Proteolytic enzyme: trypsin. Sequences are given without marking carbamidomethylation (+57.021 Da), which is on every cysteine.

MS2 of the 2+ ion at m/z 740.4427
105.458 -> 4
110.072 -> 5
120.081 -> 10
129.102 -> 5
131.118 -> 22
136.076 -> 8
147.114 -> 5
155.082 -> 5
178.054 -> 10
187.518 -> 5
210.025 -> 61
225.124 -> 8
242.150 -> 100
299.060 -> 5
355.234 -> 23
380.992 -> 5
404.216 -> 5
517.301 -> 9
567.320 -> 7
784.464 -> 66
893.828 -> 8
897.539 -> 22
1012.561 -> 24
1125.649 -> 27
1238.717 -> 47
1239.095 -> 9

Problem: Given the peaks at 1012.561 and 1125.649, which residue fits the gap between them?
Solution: The gap comes to 113.088. The residue that fits is leucine or isoleucine (L/I), residue mass 113.084.

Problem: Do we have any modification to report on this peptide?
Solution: Negative.

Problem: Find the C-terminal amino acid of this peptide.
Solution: Lysine, symbol K.

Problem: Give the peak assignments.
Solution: {"147.114": "y1", "404.216": "y4", "517.301": "y5", "784.464": "y8", "897.539": "y9", "1012.561": "y10", "1125.649": "y11", "1238.717": "y12", "242.150": "b2", "355.234": "b3", "129.102": "y1-H2O", "225.124": "b2-NH3", "155.082": "int. PG"}

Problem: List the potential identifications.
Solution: LQLLDLPGIIEGAK - 99%

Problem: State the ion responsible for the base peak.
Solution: m/z 242.150 corresponds to b2, i.e. the first 2 residues (LQ), charge 1+.

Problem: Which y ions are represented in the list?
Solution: y1, y4, y5, y8, y9, y10, y11 and y12.